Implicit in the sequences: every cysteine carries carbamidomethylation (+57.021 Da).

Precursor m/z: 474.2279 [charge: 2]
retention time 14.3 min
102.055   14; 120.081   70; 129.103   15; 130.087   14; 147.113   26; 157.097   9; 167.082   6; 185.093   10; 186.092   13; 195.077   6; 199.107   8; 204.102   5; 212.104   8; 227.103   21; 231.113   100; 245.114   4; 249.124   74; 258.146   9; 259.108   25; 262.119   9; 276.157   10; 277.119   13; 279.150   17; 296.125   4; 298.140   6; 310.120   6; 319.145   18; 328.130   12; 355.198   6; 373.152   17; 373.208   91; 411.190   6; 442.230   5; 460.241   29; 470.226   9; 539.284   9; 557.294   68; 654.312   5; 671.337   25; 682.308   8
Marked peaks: 147.11 y1 +K, 276.16 y2 +E, 373.21 y3 +P, 460.24 y4 +S, 557.29 y5 +P, 279.15 y5^2, 671.34 y6 +N, 277.12 b2 +EF, 129.10 y1-H2O, 130.09 y1-NH3, 258.15 y2-H2O, 355.20 y3-H2O, 442.23 y4-H2O, 539.28 y5-H2O, 654.31 y6-NH3, 259.11 b2-H2O, 373.15 b3-H2O, 102.06 a1, 249.12 a2, 157.10 int. PS-CO, 167.08 int. PS-H2O, 185.09 int. PS, 199.11 int. PE-CO, 212.10 int. NP, 227.10 int. PE, 262.12 int. FN, 411.19 int. PSPE, 120.08 imm(F)
Rank 1: EFNPSPEK
Reliability: 0.99
Lower-ranked matches: none in contention
PTMs: none; Elemental formula: C42H62N10O15; Backbone bonds with an ion: 6 of 7; Precursor neutral mass: 946.441 Da

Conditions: The digesting enzyme was trypsin. Tandem mass spectra were obtained on Q Exactive HF by means of HCD fragmentation.